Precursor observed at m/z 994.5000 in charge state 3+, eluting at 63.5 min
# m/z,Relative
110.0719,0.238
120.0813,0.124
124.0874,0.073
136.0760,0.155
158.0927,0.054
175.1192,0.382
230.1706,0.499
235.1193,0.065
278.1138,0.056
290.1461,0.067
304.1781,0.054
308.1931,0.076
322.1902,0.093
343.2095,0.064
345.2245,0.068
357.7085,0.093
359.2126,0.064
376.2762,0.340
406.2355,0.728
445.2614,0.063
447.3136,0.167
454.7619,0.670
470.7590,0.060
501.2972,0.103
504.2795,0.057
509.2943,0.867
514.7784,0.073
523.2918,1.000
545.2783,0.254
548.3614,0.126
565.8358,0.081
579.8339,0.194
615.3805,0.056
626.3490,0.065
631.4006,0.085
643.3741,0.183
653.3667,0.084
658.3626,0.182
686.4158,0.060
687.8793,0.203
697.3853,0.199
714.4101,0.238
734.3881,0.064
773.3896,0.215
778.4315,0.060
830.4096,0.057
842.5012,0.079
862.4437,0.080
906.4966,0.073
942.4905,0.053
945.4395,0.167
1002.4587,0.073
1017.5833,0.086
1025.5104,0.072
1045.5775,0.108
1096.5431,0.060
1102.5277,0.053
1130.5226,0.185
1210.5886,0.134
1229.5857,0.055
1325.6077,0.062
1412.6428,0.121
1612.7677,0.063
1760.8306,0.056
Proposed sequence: [TMT6plex]-RQEAPPHIFSISDNAYQFM[Oxidation]LTDR
Confidence in the match: 90%
Modifications: a TMT 6/10/11-plex tag on the N-terminus and oxidation on M19 | Molecular formula: C129[13C]4H202N35[15N]O40S | Calculated mass: 2980.4704 Da | Error: +2.6 ppm | Matched intensity: 62% | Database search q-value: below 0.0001 | Precursor neutral mass: 2980.478 Da
Peak identities:
imm. H 110.0719
imm. F 120.0813
imm. Y 136.0760
y1-NH3 158.0927
y1 175.1192
whole tag 230.1706
internal-PH 235.1193
y2 290.1461
b3 2+ 322.1902
b4 2+ 357.7085
b5 2+ 406.2355
b6 2+ 454.7619
y4 504.2795
b7-NH3 2+ 514.7784
b7 2+ 523.2918
b8 2+ 579.8339
a3 615.3805
b3-NH3 626.3490
b3 643.3741
b9 2+ 653.3667
a4 686.4158
b10-H2O 2+ 687.8793
b4-NH3 697.3853
b4 714.4101
y6-CH4SO 734.3881
y7-CH4SO 862.4437
a7 1017.5833
y8-CH4SO 1025.5104
b7 1045.5775
y9-CH4SO 1096.5431
y10-CH4SO 1210.5886
y11-CH4SO 1325.6077
y12-CH4SO 1412.6428
y14-CH4SO 1612.7677

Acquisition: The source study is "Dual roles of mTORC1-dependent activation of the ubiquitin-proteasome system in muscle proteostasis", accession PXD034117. Organism: Mus musculus. Proteomics of mouse muscle with chronic mTORC1 stimulation through muscle-specific Tsc1 deletion, with or without PKB/Akt stimulation, compared with controls. The study tests how mTORC1 drives ubiquitin-proteasome system stimulation and muscle atrophy. Sample details: material: skeletal muscle. Protease used: trypsin. Instrument of acquisition: Q Exactive HF.